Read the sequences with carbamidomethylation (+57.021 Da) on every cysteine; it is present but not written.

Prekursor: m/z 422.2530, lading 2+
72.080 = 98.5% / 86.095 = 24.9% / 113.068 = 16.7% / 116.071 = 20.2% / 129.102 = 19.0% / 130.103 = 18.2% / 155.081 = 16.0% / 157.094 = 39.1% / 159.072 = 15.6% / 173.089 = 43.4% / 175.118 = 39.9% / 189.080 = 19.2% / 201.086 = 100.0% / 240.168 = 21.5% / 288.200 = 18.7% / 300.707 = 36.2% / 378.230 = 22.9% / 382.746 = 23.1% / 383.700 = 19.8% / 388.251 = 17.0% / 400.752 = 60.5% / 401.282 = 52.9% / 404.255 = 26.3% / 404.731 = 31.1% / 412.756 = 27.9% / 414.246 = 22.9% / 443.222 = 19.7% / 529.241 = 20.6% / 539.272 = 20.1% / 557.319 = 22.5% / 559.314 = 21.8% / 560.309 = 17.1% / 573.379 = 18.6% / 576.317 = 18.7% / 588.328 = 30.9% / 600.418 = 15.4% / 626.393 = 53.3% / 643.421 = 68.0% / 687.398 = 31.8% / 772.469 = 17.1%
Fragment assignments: y1 175.12, y2 288.20, y3 401.28, y5 643.42, y6 772.47, b2 201.09, b4 443.22, y5-NH3 626.39, b5-NH3 539.27, a2 173.09, immonium L/I 86.10
Candidate: AEAK(carb)ILR (0.90)
Modifications: carbamylation on K4
Theoretical neutral mass: 842.4974 Da
Precursor mass error: -7.1 ppm
Share of listed intensity explained: 37%
Cleavages seen: 5 of 6
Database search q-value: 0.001
Observed mass: 842.491 Da
Residues whose order the peaks leave open: A3-K4

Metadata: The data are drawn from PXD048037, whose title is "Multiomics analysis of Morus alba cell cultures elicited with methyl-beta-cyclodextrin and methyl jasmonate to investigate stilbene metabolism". The sample is from Morus alba. Sample conditions: material: suspension culture cells; extract: total protein, phenol extraction, tryptic digest. Digest: trypsin. MS/MS on 6550 iFunnel Q-TOF LC/MS, fragmentation by CID.